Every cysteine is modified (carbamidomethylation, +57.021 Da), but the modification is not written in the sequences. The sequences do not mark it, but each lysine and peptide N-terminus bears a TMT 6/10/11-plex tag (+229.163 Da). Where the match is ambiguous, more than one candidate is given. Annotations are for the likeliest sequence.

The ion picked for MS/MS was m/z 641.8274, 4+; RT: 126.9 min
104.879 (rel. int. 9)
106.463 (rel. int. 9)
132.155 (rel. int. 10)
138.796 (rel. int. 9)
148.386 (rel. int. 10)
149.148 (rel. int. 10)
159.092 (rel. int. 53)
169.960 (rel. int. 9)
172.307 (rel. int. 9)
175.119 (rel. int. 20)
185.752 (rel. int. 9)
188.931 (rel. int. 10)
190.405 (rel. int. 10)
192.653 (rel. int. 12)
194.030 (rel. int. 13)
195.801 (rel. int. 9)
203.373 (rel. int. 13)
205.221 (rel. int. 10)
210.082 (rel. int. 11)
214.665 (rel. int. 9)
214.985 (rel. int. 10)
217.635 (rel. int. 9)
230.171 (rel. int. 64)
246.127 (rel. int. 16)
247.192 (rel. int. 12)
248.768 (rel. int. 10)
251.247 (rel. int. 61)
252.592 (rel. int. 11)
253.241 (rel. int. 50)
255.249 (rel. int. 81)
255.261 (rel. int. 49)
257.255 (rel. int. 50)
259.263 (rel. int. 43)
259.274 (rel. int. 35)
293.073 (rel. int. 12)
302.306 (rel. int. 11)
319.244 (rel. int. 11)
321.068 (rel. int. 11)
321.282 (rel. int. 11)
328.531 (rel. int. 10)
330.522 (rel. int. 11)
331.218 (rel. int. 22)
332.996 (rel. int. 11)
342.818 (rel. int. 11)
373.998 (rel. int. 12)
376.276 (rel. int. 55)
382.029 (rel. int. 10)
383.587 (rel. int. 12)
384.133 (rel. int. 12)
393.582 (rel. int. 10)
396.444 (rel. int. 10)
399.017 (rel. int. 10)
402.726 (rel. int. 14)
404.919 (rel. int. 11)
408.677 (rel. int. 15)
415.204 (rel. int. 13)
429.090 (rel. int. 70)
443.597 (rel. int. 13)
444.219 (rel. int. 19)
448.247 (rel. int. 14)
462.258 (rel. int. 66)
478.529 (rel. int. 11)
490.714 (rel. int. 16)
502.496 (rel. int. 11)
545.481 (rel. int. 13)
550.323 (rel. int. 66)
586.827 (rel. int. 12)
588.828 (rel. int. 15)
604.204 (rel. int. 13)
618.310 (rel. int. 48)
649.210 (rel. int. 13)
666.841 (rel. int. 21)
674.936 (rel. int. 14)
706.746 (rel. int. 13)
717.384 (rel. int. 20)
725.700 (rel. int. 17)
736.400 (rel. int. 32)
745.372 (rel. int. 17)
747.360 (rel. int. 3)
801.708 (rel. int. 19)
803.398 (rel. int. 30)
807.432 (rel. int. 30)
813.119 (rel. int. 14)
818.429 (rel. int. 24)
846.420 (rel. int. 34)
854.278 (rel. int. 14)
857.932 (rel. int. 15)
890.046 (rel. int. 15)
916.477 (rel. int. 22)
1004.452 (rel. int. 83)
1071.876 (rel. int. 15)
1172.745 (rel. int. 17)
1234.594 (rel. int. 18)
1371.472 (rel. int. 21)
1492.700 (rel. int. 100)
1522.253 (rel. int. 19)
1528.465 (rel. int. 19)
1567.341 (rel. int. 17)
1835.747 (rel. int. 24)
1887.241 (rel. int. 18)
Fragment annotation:
  175.119 y1 +R
  444.219 y4 +PGD
  586.827 y8^2
  666.841 y9^2 +C
  1492.700 y10 +C
  803.398 y11^2 +I
  331.218 b1 +T
  462.258 b2 +M
  745.372 b5 +PEG
  846.420 b6 +T
  818.429 a6
  230.171 tag ion
Sequences that fit:
#1 TMPEGTIICCLEEKPGDR | 99%
Chemical formula: C102[13C]8H184N26[15N]2O35S3; Precursor mass error: -1.8 ppm; Matched intensity: 20%; Bonds covered: 10 of 17; Protein's organism: Cyprinodon variegatus; Specificity: one end was not made by the enzyme; Residues the ladder does not order: P3-G5, L11-K14, P15-D17

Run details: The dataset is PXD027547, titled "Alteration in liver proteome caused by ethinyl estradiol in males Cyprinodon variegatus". organism=Cyprinodon variegatus. Proteins were cut into peptides with trypsin. Mass spectrometer: LTQ Orbitrap Elite.